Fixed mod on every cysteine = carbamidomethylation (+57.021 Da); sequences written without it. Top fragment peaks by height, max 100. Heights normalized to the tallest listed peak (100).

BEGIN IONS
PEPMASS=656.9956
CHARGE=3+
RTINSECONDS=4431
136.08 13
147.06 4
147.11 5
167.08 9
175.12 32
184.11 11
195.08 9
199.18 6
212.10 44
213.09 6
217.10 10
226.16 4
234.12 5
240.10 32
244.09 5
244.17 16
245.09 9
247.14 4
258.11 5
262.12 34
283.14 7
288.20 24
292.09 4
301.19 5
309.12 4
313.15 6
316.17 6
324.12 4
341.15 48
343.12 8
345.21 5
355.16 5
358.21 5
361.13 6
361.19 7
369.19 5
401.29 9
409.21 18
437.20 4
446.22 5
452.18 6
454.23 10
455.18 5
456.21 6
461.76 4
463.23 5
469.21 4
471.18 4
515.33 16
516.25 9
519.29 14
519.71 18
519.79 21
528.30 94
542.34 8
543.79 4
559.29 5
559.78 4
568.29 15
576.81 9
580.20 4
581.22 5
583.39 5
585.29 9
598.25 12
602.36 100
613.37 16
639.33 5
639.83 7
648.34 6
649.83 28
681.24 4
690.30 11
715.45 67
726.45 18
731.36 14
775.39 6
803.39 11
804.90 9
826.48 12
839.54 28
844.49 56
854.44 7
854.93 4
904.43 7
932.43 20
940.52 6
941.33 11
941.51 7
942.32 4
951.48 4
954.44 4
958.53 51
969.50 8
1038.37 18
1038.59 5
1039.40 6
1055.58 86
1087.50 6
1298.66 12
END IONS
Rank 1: FNVFYPDLIDREDTPK (confidence 0.90)
Mods: none | Calculated mass: 1967.9629 Da | Share of listed intensity explained: 12% | Cleavages seen: 8 of 15 | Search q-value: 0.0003 | Protein match: Splicing factor Cactin (Esi_0147_0018, D7FKP9) | Residues: 543-558 | Species: Ectocarpus siliculosus | Precursor neutral mass: 1967.965 Da
Fragment matches: 147.11 = y(1) | 244.17 = y(2) | 345.21 = y(3) | 543.79 = y(9)^2 | 1298.66 = y(11) | 649.83 = y(11)^2 | 731.36 = y(12)^2 | 804.90 = y(13)^2 | 262.12 = b(2) | 361.19 = b(3) | 226.16 = y(2)-H2O | 245.09 = b(2)-NH3 | 234.12 = a(2) | 136.08 = immonium Y
Likely also present: ASDSILLAAIGGPK (2+), giving 301.19 = y(3) | 361.13 = b(4) | 613.37 = y(7) | 726.45 = y(8) | 839.54 = y(9)

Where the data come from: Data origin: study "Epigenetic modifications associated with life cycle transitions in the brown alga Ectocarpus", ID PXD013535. Species sampled: Ectocarpus siliculosus. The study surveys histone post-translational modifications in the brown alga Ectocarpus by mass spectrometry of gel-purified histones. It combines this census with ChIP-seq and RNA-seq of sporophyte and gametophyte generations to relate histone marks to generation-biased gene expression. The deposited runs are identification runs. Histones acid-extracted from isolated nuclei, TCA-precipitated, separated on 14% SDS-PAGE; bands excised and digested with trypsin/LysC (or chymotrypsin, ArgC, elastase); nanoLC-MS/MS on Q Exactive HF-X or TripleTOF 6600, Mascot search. Sample conditions: strain: Ec32; material: histones from isolated nuclei; extract: acid-extracted histones, SDS-PAGE gel band, protease digest. The sample was digested using trypsin. Recorded with HCD fragmentation (instrument: Q Exactive HF-X).